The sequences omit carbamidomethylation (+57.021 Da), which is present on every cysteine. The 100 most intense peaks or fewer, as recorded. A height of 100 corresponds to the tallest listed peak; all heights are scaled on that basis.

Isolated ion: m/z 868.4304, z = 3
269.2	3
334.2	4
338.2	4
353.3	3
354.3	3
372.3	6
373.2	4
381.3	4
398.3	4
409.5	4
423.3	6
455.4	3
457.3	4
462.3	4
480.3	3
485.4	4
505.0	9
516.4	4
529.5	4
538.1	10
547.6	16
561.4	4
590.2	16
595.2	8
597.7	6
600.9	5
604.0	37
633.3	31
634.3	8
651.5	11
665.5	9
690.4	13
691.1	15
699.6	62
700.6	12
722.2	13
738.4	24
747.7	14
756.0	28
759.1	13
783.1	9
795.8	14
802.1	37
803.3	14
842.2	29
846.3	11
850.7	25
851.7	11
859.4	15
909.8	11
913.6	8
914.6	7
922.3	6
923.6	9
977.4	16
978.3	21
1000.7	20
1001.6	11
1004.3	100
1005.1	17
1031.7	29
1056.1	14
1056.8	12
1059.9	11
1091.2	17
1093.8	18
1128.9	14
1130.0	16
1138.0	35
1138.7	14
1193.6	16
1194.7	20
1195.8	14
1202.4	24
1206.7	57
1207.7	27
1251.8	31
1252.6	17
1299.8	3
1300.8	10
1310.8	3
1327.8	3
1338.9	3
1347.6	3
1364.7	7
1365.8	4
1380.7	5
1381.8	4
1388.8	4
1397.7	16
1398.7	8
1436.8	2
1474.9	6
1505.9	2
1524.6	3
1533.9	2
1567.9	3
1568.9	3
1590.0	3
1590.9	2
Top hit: SLEYGVHHLGLPNGESFDLDYIK
Probability correct: 99%
Next best: n/a
PTMs: none
Chemical formula: C119H175N29O37
Theoretical neutral mass: 2602.2704 Da
Precursor mass error: -0.4 ppm
Share of listed intensity explained: 46%
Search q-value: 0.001
Protein: Carbamoyl phosphate synthase large chain (carB, A6QGA4)
Protein's organism: Staphylococcus aureus
Observed mass: 2602.269 Da
Order not fixed by the main ion series: S1-L2, G5-V6, N13-G14, F17-D18, L19-D20, Y21-K23
Explained peaks: y3 +YIK 423.3 | y5 +LD 651.5 | y7 +FD 913.6 | y8 +S 1000.7 | y11 +NGE 1300.8 | y12 +P 1397.7 | y12++ 699.6 | y13++ +L 756.0 | y14 +G 1567.9 | y16++ +HL 909.8 | y17++ +H 978.3 | y19++ +GV 1056.1 | y20++ +Y 1138.0 | y20+++ 759.1 | y21++ +E 1202.4 | y21+++ 802.1 | b8 923.6 | b8++ 462.3 | b10 +LG 1093.8 | b10++ 547.6 | b11 +L 1206.7 | b11++ 604.0 | b14 +PNG 1474.9 | b14++ 738.4 | b16++ +ES 846.3 | b18++ +FD 977.4 | b20++ +LD 1091.2 | y20-H2O++ 1128.9 | b11-H2O++ 595.2 | y8 isotope 1001.6 | b11 isotope 1207.7 | y12 isotope 1398.7 | y14 isotope 1568.9

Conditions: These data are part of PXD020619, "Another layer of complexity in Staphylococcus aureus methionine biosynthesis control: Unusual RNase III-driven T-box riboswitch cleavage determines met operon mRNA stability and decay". The sample is from Staphylococcus aureus subsp. aureus str. Newman. Sample details: strain: Newman; material: cells; medium: chemically defined medium without methionine; treatment: methionine addition after methionine deprivation; dose: 10 mM methionine. The protease here was trypsin. Fragments were measured at unit resolution, so match them within 0.5 m/z.